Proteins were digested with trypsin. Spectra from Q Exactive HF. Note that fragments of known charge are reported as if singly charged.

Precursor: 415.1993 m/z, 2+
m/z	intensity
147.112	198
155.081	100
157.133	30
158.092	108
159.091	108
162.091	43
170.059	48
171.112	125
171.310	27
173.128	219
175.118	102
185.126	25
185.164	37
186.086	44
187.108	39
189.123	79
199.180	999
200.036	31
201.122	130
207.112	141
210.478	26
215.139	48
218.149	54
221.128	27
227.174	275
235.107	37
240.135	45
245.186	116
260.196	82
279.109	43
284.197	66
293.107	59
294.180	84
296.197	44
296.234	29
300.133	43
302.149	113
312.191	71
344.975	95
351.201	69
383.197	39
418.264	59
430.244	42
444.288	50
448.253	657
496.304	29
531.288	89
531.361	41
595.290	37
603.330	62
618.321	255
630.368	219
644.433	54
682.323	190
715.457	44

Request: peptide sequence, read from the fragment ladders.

The 2+ precursor ion, m/z 415.1993, has neutral mass 828.384 Da.

y ions: C-terminus first, starting mass water plus a proton (19.018):
y1 147.112: +128.094 = K
y2 294.180: +147.068 = F
y3 351.201: +57.021 = G
y4 448.253: +97.052 = P
y5 595.290: +147.037 = M(+15.99)
y6 682.323: +87.033 = S
MH+ - last y ion: 147.07 = F

The peptide in the match is FSM[Oxidation]PGFK, at 828.384 Da by calculation.

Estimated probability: 0.99
Annotated peaks: 147.112 y1, 207.112 a2, 235.107 b2, 294.180 y2, 302.149 int PGF, 351.201 y3, 383.197 p-CH4SO 2+, 430.244 y4-H2O, 448.253 y4, 531.288 y5-CH4SO, 595.290 y5, 618.321 y6-CH4SO, 682.323 y6